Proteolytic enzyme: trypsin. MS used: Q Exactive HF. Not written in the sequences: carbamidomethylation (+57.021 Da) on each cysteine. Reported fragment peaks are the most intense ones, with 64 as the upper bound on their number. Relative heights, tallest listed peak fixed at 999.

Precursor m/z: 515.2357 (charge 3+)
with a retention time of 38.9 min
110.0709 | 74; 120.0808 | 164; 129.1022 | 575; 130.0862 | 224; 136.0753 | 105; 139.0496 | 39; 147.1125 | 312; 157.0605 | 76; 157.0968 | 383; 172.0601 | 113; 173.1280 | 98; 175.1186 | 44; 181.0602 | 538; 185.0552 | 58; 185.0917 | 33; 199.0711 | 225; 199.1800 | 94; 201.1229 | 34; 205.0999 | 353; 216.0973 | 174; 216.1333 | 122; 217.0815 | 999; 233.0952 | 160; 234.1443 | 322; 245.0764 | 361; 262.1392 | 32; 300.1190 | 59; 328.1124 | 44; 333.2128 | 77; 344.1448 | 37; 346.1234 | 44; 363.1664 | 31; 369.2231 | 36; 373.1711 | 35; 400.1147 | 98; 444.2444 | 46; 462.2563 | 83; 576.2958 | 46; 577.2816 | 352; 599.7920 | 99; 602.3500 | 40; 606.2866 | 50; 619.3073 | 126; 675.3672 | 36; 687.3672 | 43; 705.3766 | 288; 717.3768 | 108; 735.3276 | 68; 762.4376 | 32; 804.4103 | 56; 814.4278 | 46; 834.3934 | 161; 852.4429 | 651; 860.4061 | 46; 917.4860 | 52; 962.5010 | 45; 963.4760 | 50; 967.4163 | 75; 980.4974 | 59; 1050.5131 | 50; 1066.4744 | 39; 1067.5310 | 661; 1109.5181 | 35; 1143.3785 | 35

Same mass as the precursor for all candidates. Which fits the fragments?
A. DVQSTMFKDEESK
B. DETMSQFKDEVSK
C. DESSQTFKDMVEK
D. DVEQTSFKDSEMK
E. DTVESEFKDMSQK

Candidate B: DETMSQFKDEVSK. In terms of matched b and y ions, the counts are 2 for A, 13 for B, 2 for C, 2 for D and 2 for E.

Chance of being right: 99%
Fragment ions:
120.0808 → F immonium
129.1022 → y1-H2O
130.0862 → y1-NH3
147.1125 → y1
205.0999 → TM-CO internal
216.0973 → SQ internal
216.1333 → y2-H2O
217.0815 → a2
233.0952 → TM internal
234.1443 → y2
245.0764 → b2
328.1124 → b3-H2O
333.2128 → y3
344.1448 → DEV internal
346.1234 → b3
363.1664 → SQF internal
373.1711 → KDE internal
444.2444 → y4-H2O
462.2563 → y4
577.2816 → y5
599.7920 → y10(2+)
687.3672 → y6-H2O
705.3766 → y6
852.4429 → y7
962.5010 → y8-H2O
963.4760 → y8-NH3
967.4163 → b8
980.4974 → y8
1050.5131 → y9-NH3
1067.5310 → y9